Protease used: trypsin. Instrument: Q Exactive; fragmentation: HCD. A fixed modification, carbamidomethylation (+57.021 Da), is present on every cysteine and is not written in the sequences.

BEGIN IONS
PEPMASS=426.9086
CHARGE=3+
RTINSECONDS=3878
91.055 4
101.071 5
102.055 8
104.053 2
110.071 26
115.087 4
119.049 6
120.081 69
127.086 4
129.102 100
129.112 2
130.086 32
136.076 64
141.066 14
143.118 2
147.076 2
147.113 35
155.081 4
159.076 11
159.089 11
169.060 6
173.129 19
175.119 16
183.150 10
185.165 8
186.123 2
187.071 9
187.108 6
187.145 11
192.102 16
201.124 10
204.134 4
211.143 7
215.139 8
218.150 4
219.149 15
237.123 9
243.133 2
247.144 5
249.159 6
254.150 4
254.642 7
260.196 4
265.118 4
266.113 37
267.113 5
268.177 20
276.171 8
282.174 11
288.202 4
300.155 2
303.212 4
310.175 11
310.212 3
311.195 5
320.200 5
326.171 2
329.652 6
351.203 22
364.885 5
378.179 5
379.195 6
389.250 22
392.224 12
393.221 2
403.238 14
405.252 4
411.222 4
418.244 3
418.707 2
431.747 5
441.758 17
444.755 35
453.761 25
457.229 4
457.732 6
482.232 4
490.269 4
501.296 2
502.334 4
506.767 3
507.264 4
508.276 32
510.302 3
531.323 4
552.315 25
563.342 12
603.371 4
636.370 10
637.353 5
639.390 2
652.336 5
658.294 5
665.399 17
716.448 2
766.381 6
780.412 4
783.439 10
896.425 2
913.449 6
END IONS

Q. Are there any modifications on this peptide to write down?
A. Negative.

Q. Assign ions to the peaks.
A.
| m/z | ion |
|---|---|
| 102.055 | a(1)+ |
| 120.081 | Imm-F |
| 129.102 | y(1)-H2O+ |
| 130.086 | y(1)-NH3+ |
| 136.076 | Imm-Y |
| 147.076 | y(2)-NH3++ |
| 147.113 | y(1)+ |
| 159.076 | a(2)+ |
| 169.060 | b(2)-H2O+ |
| 187.071 | b(2)+ |
| 254.642 | y(4)++ |
| 266.113 | b(3)-H2O+ |
| 310.175 | y(2)+ |
| 310.212 | int PLV |
| 364.885 | y(9)+++ |
| 379.195 | b(4)-H2O+ |
| 392.224 | y(6)++ |
| 411.222 | y(3)+ |
| 441.758 | y(7)++ |
| 490.269 | y(4)-H2O+ |
| 508.276 | y(4)+ |
| 636.370 | y(5)+ |
| 783.439 | y(6)+ |

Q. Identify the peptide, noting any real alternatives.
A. EGPLVFKPTYK
Confidence: 99%